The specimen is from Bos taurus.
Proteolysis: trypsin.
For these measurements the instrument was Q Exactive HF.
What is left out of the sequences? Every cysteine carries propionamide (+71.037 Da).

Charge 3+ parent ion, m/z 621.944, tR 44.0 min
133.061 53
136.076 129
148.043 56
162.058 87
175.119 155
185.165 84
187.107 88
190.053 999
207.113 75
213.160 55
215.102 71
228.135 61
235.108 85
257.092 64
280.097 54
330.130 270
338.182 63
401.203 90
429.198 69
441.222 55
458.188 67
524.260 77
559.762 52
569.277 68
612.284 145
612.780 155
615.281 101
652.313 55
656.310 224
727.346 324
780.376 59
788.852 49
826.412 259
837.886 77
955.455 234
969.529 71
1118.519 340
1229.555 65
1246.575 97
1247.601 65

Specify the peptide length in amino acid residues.
Peptide length = 15 residues.

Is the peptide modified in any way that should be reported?
Yes. Mods: acetylation on the N-terminus and oxidation on M1.

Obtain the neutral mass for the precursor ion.
Neutral mass: 1862.810 Da; formula: (m/z − 1.00728) × 3.

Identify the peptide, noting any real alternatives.
(ac)-M(ox)VDDVQYEVASQHER
Probability correct: 0.99

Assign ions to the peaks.
b1 at 190.05, y9 at 1118.52, y6 at 727.35, internal VDD at 330.13, y7 at 826.41, y8 at 955.46, y5 at 656.31, y1 at 175.12, imm Y at 136.08, y10-NH3++ at 615.28, y10 at 1246.58, internal VD-CO at 187.11, a1 at 162.06, y14++ at 837.89, internal VD at 215.10, internal VDDV at 429.20, y4 at 569.28, internal DDVQ at 458.19, y10-NH3 at 1229.56, internal VQ at 228.14, y3 at 441.22, y9++ at 559.76

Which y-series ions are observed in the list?
y1, y3, y4, y5, y6, y7, y8, y9, y10 and y14.

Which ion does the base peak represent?
m/z 190.053 is assigned as b1, that is, the first residue (M), charge 1+.

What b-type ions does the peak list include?
b1.